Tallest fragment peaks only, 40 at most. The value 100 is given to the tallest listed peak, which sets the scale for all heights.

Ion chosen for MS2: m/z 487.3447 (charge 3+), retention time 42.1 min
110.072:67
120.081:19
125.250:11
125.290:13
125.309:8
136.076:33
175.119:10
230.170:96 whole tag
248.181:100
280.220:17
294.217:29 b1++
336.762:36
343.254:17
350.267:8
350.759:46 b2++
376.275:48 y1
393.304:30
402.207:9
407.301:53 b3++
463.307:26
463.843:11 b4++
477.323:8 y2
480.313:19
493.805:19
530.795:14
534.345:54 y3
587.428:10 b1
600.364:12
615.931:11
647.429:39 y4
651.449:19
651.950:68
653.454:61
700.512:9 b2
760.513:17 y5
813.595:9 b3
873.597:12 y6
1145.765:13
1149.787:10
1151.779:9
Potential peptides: {"[TMT6plex]-K[TMT6plex]IIIGTK[TMT6plex]": "99%"}
Modifications: a TMT 6/10/11-plex tag on the N-terminus, a TMT 6/10/11-plex tag on K1 and a TMT 6/10/11-plex tag on K7; Formula: C60[13C]12H129N12[15N]3O15; Theoretical neutral mass: 1459.0106 Da; Mass error: +1.1 ppm; Backbone bonds with an ion: 6 of 6; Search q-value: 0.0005; Protein match: Ribosomal protein S4 X-linked (RPS4X, A0A8C4ZSJ7); Position in protein: 172-178; Organism: Gadus morhua

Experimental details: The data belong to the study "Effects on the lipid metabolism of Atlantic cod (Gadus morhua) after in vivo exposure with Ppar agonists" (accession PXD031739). Species sampled: Gadus morhua. The sample: material: liver. Proteins were cut into peptides with trypsin. Spectra from Q Exactive, fragmentation method HCD.